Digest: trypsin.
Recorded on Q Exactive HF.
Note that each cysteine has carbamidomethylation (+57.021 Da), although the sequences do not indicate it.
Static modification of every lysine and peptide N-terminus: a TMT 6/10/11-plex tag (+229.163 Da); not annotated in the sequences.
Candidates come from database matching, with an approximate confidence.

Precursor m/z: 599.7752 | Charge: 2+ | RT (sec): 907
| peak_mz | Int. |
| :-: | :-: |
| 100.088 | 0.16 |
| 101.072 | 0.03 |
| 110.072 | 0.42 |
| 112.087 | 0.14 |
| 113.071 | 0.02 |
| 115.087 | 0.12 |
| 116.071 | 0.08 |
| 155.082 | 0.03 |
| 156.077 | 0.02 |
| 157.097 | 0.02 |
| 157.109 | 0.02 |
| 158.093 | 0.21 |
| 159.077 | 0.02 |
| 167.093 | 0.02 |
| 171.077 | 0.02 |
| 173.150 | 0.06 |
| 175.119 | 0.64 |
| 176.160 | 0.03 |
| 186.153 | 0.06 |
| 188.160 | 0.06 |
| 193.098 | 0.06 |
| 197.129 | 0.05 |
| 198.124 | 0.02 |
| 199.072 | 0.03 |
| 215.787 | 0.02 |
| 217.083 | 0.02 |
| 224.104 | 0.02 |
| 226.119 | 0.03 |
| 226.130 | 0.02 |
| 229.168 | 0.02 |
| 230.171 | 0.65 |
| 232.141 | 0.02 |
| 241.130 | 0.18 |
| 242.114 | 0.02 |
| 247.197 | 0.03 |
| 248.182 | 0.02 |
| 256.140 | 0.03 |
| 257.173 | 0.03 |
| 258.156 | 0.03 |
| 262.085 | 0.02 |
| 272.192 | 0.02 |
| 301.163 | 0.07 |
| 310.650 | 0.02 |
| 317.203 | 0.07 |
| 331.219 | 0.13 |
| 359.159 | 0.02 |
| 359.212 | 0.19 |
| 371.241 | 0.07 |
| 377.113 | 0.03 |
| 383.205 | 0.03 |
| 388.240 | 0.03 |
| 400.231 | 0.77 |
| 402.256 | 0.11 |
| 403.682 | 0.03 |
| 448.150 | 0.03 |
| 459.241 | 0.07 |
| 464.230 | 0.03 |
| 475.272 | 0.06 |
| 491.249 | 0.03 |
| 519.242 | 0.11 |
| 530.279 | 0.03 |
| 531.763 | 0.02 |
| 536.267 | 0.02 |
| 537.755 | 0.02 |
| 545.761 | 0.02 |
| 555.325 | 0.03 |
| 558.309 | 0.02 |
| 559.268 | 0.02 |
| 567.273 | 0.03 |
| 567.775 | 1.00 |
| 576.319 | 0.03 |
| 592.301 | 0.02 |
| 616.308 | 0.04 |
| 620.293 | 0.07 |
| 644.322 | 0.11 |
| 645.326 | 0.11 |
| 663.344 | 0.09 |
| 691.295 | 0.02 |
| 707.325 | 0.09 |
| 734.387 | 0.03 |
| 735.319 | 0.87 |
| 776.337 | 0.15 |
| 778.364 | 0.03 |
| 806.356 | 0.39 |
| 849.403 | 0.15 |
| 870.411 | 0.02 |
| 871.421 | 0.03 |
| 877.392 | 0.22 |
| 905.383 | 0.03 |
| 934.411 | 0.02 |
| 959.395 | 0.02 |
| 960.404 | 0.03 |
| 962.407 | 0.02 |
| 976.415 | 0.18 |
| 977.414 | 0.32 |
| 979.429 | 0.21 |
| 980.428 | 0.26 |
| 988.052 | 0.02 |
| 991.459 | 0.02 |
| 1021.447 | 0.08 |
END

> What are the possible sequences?
1. ECTDAAM(ox)R (99%)

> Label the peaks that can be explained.
112.087 imm R-NH3, 157.109 y1-H2O, 158.093 y1-NH3, 175.119 y1, 224.104 y4-NH3++, 230.171 whole tag, 258.156 y2-CH4SO, 331.219 a1, 359.159 TDAA internal, 359.212 b1, 377.113 CTD internal, 400.231 y4-CH4SO, 448.150 CTDA internal, 464.230 y4, 491.249 a2, 519.242 b2, 567.775 parent-CH4SO++, 592.301 a3, 616.308 y6-CH4SO, 620.293 b3, 707.325 a4, 735.319 b4, 776.337 y7-CH4SO, 778.364 a5, 806.356 b5, 849.403 a6, 877.392 b6

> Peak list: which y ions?
y1 and y4.

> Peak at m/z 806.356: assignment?
The m/z 806.356 peak is b5, meaning the first 5 residues (ECTDA), charge 1+.